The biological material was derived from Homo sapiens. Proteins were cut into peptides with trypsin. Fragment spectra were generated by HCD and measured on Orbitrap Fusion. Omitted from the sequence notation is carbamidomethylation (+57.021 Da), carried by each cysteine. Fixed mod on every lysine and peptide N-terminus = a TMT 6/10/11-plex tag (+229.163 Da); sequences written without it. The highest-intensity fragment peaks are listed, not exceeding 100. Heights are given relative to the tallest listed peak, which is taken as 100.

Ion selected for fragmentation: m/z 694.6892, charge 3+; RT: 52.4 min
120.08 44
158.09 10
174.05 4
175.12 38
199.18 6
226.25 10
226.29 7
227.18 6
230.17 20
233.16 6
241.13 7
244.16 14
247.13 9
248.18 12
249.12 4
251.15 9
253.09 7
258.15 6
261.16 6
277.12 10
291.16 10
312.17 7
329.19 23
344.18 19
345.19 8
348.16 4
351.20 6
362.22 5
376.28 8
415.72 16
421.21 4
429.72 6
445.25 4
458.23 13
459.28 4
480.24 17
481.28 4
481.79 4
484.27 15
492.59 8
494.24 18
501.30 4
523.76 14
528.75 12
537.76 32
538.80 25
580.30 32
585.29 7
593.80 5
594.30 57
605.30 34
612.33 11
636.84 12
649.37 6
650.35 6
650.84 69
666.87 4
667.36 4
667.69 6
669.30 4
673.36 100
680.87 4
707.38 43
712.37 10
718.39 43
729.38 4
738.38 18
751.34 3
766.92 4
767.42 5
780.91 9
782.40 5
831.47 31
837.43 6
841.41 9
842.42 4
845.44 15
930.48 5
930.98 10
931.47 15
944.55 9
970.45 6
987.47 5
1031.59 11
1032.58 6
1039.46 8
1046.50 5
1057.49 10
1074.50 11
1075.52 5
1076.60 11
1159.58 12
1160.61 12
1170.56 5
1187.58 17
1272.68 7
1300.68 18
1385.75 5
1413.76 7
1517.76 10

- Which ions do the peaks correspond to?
  175.12 y1
669.30 y5
345.19 b1
501.30 b2
251.15 b2++
729.38 b4
429.72 b5++
987.47 b6
494.24 b6++
1074.50 b7
537.76 b7++
1187.58 b8
594.30 b8++
1300.68 b9
650.84 b9++
1413.76 b10
707.38 b10++
780.91 b11++
845.44 b12++
158.09 y1-NH3
258.15 y2-CH4SO
329.19 y3-CH4SO
458.23 y4-CH4SO
605.30 y5-CH4SO
718.39 y6-CH4SO
831.47 y7-CH4SO
944.55 y8-CH4SO
1031.59 y9-CH4SO
1517.76 y13-CH4SO
484.27 b2-NH3
291.16 b3-NH3++
712.37 b4-NH3
841.41 b5-NH3
421.21 b5-NH3++
970.45 b6-NH3
1057.49 b7-NH3
528.75 b7-H2O++
1170.56 b8-NH3
585.29 b8-H2O++
1272.68 a9
1385.75 a10
673.36 precursor-CH4SO+++
348.16 internal FEA
120.08 imm F
230.17 cleaved tag

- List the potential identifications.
  DRPMEESLLLFEAM(ox)R
Probability correct: 99%

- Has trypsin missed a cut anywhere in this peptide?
  There are none.

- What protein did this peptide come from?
  Glutamine--tRNA ligase (QARS1, P47897), residues 377 to 391.

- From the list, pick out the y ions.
  y1 and y5.